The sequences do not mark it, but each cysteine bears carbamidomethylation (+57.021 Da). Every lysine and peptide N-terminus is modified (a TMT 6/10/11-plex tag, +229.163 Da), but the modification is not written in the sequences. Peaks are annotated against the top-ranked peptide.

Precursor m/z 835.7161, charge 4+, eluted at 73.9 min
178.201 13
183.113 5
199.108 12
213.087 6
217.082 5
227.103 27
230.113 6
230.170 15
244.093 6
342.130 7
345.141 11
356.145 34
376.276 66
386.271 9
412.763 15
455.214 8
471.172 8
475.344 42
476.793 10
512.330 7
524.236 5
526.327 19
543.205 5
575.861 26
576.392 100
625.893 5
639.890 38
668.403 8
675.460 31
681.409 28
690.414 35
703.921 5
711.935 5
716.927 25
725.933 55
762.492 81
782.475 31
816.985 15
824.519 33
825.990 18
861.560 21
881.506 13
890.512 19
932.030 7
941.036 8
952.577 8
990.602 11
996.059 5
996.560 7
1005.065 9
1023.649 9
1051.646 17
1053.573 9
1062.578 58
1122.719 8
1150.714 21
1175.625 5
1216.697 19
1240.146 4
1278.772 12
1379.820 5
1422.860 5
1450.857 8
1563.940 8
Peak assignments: {"199.108": "internal PE-CO", "213.087": "internal DP", "217.082": "internal SE", "227.103": "internal PE", "230.113": "internal QT", "230.170": "cleaved tag", "244.093": "internal DQ", "342.130": "internal DPE", "345.141": "internal TQD", "356.145": "internal PEE", "376.276": "y1", "386.271": "b1", "412.763": "b5^2", "455.214": "internal PEEV", "471.172": "internal DPEE", "475.344": "y2", "476.793": "b6^2", "526.327": "b7^2", "575.861": "b8^2", "576.392": "y3", "639.890": "b9^2", "675.460": "y4", "681.409": "b10-H2O^2", "690.414": "b10^2", "716.927": "b11-H2O^2", "725.933": "b11^2", "762.492": "y5", "782.475": "b12^2", "816.985": "b13-H2O^2", "824.519": "b5", "825.990": "b13^2", "861.560": "y6", "881.506": "b14-H2O^2", "890.512": "b14^2", "932.030": "b15-H2O^2", "941.036": "b15^2", "952.577": "b6", "990.602": "y7", "996.059": "b16-H2O^2", "996.560": "b16-NH3^2", "1005.065": "b16^2", "1023.649": "a7", "1051.646": "b7", "1053.573": "b17-H2O^2", "1062.578": "b17^2", "1122.719": "a8", "1150.714": "b8", "1175.625": "b19^2", "1216.697": "y9", "1240.146": "b20^2", "1278.772": "b9", "1379.820": "b10", "1422.860": "a11", "1450.857": "b11", "1563.940": "b12"}
Top hit: RPLIDQVVQTALSETQDPEEVSVTVK 0.99
Formula: C140[13C]8H249N35[15N]2O49; Calculated mass: 3338.8339 Da; Precursor mass error: +0.4 ppm; Intensity explained: 95%; Bonds covered: 21 of 25; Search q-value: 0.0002

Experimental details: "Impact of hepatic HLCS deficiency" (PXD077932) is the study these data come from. The sample was taken from Mus musculus. The sample: run type: fraction series; material: liver; genotype: Hlcs floxed; time: 24 h fasted; tmt mix: eGFP-injected control and iCre-injected Hlcs liver knockout; fraction: 7. Protein cleavage by trypsin. Instrument: Orbitrap Fusion Lumos (fragmentation by HCD).